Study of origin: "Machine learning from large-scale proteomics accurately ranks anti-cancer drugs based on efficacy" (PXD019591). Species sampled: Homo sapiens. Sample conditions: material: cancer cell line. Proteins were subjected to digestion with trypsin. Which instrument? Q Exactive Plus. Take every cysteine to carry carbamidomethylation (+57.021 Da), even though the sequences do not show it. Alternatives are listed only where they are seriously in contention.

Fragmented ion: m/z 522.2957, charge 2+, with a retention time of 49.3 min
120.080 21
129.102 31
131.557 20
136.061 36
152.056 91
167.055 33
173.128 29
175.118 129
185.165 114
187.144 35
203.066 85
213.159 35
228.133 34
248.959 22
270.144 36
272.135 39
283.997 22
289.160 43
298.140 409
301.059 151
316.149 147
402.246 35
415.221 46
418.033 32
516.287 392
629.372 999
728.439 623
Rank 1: DSLVINLNR
Estimated probability: 0.99
PTMs: none
Molecular formula: C44H78N14O15
Monoisotopic mass: 1042.5771 Da
Precursor mass error: -0.2 ppm
Intensity explained: 85%
Bonds covered: 7 of 8
Protein: FACT complex subunit SPT16 (SUPT16H, Q9Y5B9)
Measured neutral mass: 1042.577 Da
Order not shown by the fragments: D1-S2
Marked peaks: 175.118 is y1, 185.165 is int(LV-CO), 203.066 is b2, 213.159 is int(LV), 228.133 is int(IN), 272.135 is y2-NH3, 289.160 is y2, 298.140 is b3-H2O, 316.149 is b3, 402.246 is y3, 415.221 is b4, 516.287 is y4, 629.372 is y5, 728.439 is y6